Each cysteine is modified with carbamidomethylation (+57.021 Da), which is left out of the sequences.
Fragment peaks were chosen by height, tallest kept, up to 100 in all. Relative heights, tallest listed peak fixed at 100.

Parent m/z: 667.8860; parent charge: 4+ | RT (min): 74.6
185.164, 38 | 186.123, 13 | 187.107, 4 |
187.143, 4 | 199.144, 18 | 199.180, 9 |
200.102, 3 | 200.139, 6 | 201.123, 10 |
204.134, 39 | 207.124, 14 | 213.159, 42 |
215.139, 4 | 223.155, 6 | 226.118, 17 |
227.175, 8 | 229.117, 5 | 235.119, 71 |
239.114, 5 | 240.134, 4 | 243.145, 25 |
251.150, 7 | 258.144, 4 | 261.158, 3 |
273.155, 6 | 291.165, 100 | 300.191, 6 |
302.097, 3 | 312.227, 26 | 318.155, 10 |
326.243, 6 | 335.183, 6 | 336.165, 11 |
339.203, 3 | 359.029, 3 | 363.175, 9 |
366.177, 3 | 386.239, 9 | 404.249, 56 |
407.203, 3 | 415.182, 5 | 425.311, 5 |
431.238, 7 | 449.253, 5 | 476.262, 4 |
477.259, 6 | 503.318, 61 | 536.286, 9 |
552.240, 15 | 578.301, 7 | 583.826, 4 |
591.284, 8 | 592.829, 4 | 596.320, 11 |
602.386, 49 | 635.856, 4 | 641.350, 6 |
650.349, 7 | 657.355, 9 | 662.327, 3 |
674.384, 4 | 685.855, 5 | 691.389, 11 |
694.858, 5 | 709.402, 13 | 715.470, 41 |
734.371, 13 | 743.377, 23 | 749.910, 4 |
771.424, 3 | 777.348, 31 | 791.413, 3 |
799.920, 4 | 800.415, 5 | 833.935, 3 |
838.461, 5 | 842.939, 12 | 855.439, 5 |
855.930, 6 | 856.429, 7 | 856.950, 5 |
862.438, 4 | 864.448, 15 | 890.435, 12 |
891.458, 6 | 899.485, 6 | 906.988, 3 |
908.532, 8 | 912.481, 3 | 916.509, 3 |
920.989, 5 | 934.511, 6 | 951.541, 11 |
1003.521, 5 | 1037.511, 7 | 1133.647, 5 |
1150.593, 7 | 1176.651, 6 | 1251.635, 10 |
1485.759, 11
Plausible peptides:
1. AK[+43.0058]PHTIFLPQHIDADLILVVLSGK (0.60)
2. [+43.0058]-AKPHTIFLPQHIDADLILVVLSGK (0.25)
Observed mass: 2667.515 Da
Matched peaks under the best match: 204.134 (y2), 291.165 (y3), 404.249 (y4), 503.318 (y5), 602.386 (y6), 715.470 (y7), 243.145 (b2), 477.259 (b4), 578.301 (b5), 691.389 (b6), 838.461 (b7), 951.541 (b8), 1176.651 (b10), 657.355 (b11++), 864.448 (b15++), 920.989 (b16++), 186.123 (y2-H2O), 187.107 (y2-NH3), 273.155 (y3-H2O), 386.239 (y4-H2O), 226.118 (b2-NH3), 934.511 (b8-NH3), 855.439 (b15-H2O++), 855.930 (b15-NH3++), 912.481 (b16-NH3++), 185.164 (int. LV-CO), 187.143 (int. TI-CO), 199.144 (int. VV), 199.180 (int. LI-CO), 201.123 (int. LS), 207.124 (int. PH-CO), 213.159 (int. LV), 215.139 (int. TI), 223.155 (int. HI-CO), 227.175 (int. LI), 229.117 (int. ID), 235.119 (int. PH), 239.114 (int. HT), 240.134 (int. LSG-H2O), 251.150 (int. HI), 258.144 (int. LSG), 261.158 (int. IF), 300.191 (int. VLS), 302.097 (int. DAD), 312.227 (int. LVV), 318.155 (int. PHT-H2O), 326.243 (int. ILV), 336.165 (int. PHT), 339.203 (int. LPQ), 363.175 (int. PQH), 366.177 (int. HID), 415.182 (int. IDAD), 425.311 (int. ILVV), 449.253 (int. PHTI), 476.262 (int. LPQH), 591.284 (int. PQHID), 596.320 (int. PHTIF), 662.327 (int. PQHIDA), 709.402 (int. PHTIFL), 856.429 (b15-NH3++ isotope)

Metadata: Protein cleavage by trypsin. These are HCD spectra.